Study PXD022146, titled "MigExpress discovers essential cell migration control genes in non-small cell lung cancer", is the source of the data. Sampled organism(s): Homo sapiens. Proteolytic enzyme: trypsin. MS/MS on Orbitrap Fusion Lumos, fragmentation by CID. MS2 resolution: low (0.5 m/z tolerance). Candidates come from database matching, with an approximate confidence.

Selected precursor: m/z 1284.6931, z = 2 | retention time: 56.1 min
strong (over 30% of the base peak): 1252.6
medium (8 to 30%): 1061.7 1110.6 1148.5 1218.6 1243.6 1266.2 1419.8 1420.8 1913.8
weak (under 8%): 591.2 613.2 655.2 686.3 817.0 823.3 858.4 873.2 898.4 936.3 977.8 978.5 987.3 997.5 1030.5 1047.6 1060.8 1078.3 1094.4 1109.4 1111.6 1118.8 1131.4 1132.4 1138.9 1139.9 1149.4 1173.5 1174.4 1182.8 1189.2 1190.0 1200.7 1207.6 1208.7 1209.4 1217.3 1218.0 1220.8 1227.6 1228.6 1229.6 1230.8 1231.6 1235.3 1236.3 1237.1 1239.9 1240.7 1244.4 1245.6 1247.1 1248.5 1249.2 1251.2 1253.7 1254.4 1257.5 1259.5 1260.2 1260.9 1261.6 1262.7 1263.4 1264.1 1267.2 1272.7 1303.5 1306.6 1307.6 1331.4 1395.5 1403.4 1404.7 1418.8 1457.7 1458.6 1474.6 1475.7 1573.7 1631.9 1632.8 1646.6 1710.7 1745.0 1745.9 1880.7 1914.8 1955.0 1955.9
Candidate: [+229.1629]-YM[+15.9949]N[+0.9840]SGPVVAMVWEGLNVVK[+229.1629]
Conf.: 0.60
Marked peaks:
655.2  b3
858.4  y6
987.3  y7
1094.4  b8
1148.5  b9-NH3
1149.4  b9-NH3 13C
1173.5  y8
1174.4  y8 13C
1272.7  y9
1395.5  b11
1457.7  y11-NH3
1458.6  y11-NH3 13C
1474.6  y11
1475.7  y11 13C
1573.7  y12
1710.7  b13
1880.7  b15
1913.8  y16
1914.8  y16 13C